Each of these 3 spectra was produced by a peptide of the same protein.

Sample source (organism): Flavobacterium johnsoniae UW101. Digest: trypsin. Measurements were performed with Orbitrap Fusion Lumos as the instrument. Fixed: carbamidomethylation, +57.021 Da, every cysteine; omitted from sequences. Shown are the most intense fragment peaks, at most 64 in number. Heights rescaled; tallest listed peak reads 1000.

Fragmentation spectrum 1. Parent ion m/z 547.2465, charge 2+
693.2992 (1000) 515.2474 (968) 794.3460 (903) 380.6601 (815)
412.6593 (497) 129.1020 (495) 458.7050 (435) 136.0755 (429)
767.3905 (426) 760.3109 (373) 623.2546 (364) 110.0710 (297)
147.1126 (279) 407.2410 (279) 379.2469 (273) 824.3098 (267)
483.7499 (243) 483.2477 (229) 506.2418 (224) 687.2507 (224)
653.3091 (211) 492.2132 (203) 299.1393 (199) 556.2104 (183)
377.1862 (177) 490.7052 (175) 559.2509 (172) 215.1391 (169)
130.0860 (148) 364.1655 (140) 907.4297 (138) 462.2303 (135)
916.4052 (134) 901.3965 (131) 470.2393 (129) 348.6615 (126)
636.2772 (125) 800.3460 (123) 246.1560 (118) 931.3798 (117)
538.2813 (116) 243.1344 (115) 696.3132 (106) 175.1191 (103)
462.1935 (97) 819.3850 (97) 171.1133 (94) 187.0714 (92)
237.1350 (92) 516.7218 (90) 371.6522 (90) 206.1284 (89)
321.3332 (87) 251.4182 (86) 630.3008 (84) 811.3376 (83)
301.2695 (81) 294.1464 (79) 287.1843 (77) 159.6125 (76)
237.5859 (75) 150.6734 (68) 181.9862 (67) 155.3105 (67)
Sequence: LGVHMDM(ox)M(ox)K
Confidence: 0.99
Peak annotations: 515.2474 (parent-CH4SO^2) | 380.6601 (y(6)-CH4SO^2) | 412.6593 (y(6)^2) | 129.1020 (y(1)-H2O) | 458.7050 (y(8)-CH4SO^2) | 760.3109 (y(6)-CH4SO) | 623.2546 (y(5)-CH4SO) | 110.0710 (imm(H)) | 147.1126 (y(1)) | 407.2410 (b(4)) | 379.2469 (a(4)) | 824.3098 (y(6)) | 687.2507 (y(5)) | 653.3091 (b(6)) | 492.2132 (y(4)-CH4SO) | 556.2104 (y(4)) | 377.1862 (y(3)-CH4SO) | 490.7052 (y(8)^2) | 130.0860 (y(1)-NH3) | 916.4052 (y(8)-CH4SO) | 800.3460 (b(7)) | 538.2813 (b(5)) | 462.1935 (y(7)^2) | 171.1133 (b(2)) | 294.1464 (y(2))

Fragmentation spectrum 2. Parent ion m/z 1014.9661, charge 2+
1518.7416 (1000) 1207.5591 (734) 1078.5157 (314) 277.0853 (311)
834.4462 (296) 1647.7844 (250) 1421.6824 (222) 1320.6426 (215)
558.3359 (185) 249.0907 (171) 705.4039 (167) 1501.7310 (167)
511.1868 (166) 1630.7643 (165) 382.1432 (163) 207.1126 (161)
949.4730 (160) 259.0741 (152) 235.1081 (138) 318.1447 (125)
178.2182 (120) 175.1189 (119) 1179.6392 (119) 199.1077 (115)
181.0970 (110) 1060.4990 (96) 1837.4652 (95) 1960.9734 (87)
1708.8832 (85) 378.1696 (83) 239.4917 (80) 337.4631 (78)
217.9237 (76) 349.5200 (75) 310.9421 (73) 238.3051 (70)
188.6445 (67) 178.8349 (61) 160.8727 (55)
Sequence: SFM(ox)EPTIEEDEFGQVVR
Confidence: 0.99
Peak annotations: 1518.7416 (y(13)) | 1207.5591 (y(10)) | 1078.5157 (y(9)) | 277.0853 (M(ox)E internal) | 834.4462 (y(7)) | 1647.7844 (y(14)) | 1421.6824 (y(12)) | 1320.6426 (y(11)) | 558.3359 (y(5)) | 249.0907 (M(ox)E-CO internal) | 705.4039 (y(6)) | 511.1868 (b(4)) | 1630.7643 (y(14)-NH3) | 382.1432 (b(3)) | 207.1126 (a(2)) | 949.4730 (y(8)) | 259.0741 (M(ox)E-H2O internal) | 235.1081 (b(2)) | 318.1447 (b(3)-CH4SO) | 175.1189 (y(1)) | 199.1077 (PT internal) | 181.0970 (PT-H2O internal) | 1060.4990 (y(9)-H2O)

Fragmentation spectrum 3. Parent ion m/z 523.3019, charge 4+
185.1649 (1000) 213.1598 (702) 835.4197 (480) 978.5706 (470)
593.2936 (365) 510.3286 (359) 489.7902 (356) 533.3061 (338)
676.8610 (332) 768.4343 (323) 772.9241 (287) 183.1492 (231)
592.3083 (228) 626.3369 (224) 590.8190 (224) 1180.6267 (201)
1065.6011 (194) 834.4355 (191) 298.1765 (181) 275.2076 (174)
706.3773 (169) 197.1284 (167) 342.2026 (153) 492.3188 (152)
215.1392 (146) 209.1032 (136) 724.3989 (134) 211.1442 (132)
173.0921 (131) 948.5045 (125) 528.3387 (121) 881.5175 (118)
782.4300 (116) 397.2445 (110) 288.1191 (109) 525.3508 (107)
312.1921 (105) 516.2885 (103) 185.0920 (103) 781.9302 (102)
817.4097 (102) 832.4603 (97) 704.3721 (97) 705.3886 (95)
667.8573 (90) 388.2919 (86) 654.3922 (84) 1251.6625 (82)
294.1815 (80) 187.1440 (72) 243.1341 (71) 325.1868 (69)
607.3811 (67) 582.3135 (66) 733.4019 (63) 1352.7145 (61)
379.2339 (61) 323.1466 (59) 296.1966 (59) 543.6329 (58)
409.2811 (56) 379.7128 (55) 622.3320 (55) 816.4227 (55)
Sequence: IVLTTPLTADSPINEHLKK
Confidence: 0.99
Peak annotations: 185.1649 (a(2)) | 213.1598 (b(2)) | 978.5706 (y(8)) | 510.3286 (b(5)-H2O) | 489.7902 (y(8)^2) | 533.3061 (y(9)^2) | 676.8610 (y(12)^2) | 768.4343 (y(6)) | 772.9241 (y(14)-H2O^2) | 183.1492 (PL-CO internal) | 626.3369 (y(11)^2) | 590.8190 (y(10)^2) | 1180.6267 (y(10)) | 1065.6011 (y(9)) | 298.1765 (SPI internal) | 275.2076 (y(2)) | 197.1284 (LT-H2O internal) | 215.1392 (LT internal) | 724.3989 (y(13)-H2O^2) | 211.1442 (PL internal) | 173.0921 (TA internal) | 528.3387 (b(5)) | 881.5175 (y(7)) | 782.4300 (y(14)^2+i) | 288.1191 (TAD internal) | 525.3508 (y(4)) | 312.1921 (TPL internal) | 185.0920 (SP internal) | 781.9302 (y(14)^2) | 832.4603 (y(15)^2) | 704.3721 (PINEHL internal) | 667.8573 (y(12)-H2O^2) | 388.2919 (y(3)) | 654.3922 (y(5)) | 1251.6625 (y(11)) | 294.1815 (TPL-H2O internal) | 187.1440 (LT-CO internal) | 325.1868 (PIN internal) | 607.3811 (b(6)-H2O) | 733.4019 (y(13)^2) | 1352.7145 (y(12)) | 409.2811 (b(4)-H2O)

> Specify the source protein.
4-hydroxyphenylpyruvate dioxygenase (Fjoh_0729, A5FM06).

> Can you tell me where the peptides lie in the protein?
IVLTTPLTADSPINEHLKK (78-96), SFMEPTIEEDEFGQVVR (125-141), LGVHMDMMK (308-316).

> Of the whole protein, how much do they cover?
45 of its 386 residues (12%).